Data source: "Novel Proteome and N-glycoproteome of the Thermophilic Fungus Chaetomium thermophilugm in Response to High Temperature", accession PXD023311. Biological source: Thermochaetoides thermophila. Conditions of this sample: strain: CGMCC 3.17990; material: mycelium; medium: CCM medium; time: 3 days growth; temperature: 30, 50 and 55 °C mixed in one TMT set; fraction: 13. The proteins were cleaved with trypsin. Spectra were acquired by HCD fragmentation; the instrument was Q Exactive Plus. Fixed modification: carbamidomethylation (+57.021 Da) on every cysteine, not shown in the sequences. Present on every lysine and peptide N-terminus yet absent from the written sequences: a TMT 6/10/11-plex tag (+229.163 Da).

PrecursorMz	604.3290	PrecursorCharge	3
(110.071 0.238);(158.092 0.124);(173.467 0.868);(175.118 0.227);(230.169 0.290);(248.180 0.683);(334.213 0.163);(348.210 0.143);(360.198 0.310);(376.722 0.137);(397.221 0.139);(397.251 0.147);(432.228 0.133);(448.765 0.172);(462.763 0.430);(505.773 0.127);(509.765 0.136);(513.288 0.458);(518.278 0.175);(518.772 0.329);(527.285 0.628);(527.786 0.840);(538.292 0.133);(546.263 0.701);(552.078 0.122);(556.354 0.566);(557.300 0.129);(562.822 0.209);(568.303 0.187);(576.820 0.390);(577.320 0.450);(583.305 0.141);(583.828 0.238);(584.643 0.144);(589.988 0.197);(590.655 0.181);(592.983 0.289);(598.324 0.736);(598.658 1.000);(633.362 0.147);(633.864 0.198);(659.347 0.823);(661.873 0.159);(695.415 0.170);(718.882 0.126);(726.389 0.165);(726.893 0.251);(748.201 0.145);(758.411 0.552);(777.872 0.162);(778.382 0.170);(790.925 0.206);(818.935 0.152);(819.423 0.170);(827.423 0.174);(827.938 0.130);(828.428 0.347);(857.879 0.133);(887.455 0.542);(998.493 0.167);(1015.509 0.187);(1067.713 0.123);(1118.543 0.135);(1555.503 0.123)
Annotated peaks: 175.118 y1+ | 360.198 y3+ | 546.263 y5+ | 659.347 y6+ | 758.411 y7+ | 887.455 y8+ | 1015.509 y9+ | 695.415 b4+ | 348.210 b4++ | 462.763 b6++ | 527.285 b7++ | 576.820 b8++ | 633.362 b9++ | 661.873 b10++ | 726.389 b11++ | 818.935 b13++ | 158.092 y1-NH3+ | 998.493 y9-NH3+ | 518.278 b7-H2O++ | 518.772 b7-NH3++ | 568.303 b8-NH3++ | 598.324 precursor-H2O+++ | 598.658 precursor-NH3+++ | 110.071 imm. H | 230.169 intact tag | 577.320 b8++ isotope | 633.864 b9++ isotope | 726.893 b11++ isotope
Putative peptide: RATHTQEVLGEQGR (prob. 99%)
Molecular formula: C72[13C]4H128N25[15N]O25
Calculated monoisotopic mass: 1809.9648 Da
Precursor mass error: +0.2 ppm
Matched intensity: 54%
Protein's organism: Chaetomium thermophilum
Observed mass: 1809.965 Da
Termini: one end was not made by the enzyme
Residues the ladder does not order: R1-H4, Q12-G13